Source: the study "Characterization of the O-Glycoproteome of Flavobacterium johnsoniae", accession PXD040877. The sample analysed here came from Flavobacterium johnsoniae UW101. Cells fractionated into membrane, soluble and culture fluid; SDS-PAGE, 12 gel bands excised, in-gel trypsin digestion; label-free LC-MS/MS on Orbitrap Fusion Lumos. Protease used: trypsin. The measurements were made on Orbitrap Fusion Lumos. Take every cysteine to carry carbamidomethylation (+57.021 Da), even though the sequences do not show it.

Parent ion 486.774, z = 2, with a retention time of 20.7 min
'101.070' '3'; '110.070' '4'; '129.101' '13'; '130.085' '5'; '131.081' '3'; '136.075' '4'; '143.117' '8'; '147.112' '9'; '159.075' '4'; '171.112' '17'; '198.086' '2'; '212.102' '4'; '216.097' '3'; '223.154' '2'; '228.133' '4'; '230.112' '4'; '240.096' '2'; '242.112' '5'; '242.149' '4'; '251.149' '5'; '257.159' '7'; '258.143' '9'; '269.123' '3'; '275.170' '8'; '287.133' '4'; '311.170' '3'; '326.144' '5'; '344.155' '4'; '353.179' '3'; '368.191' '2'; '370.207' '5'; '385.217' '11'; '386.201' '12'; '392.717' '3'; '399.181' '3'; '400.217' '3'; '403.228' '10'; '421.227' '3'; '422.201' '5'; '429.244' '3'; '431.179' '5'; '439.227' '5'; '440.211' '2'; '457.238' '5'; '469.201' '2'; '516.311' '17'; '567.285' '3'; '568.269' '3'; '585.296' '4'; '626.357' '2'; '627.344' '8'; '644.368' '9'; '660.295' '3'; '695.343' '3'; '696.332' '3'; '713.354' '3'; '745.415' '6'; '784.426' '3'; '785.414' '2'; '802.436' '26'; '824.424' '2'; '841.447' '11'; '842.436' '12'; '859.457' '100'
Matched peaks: y1 +K = 147.112, y2 +Q = 275.170, y3 +Q = 403.228, y4 +L = 516.311, y5 +Q = 644.368, y6 +T = 745.415, y7 +G = 802.436, y8 +G = 859.457, b2 +IG = 171.112, b3 +G = 228.133, b5 +TQ = 457.238, y1-H2O = 129.101, y1-NH3 = 130.085, y2-H2O = 257.159, y2-NH3 = 258.143, y3-H2O = 385.217, y3-NH3 = 386.201, y5-NH3 = 627.344, y7-H2O = 784.426, y7-NH3 = 785.414, y7-H2O 2+ = 392.717, y8-H2O = 841.447, y8-NH3 = 842.436, y8-H2O 2+ = 421.227, b4-H2O = 311.170, b5-H2O = 439.227, b5-NH3 = 440.211, a2 = 143.117, a5 = 429.244, int. GT-CO = 131.081, int. GT = 159.075, int. GGT-H2O = 198.086, int. TQ-H2O = 212.102, int. GGT = 216.097, int. TQ = 230.112, int. QL = 242.149, int. GTQ-H2O = 269.123, int. GTQ = 287.133, int. GGTQ = 344.155, int. QLQ = 370.207, int. GTQL = 400.217, imm(Q) = 101.070
Best candidate: IGGTQLQQK (prob. 0.99)
Modifications: none
Molecular formula: C41H73N13O14
Share of listed intensity explained: 84%
Cleavages seen: 8 of 8
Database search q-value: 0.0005
Protein's organism: Flavobacterium johnsoniae
Precursor neutral mass: 971.533 Da
Termini: one end was not made by the enzyme
Order not shown by the fragments: none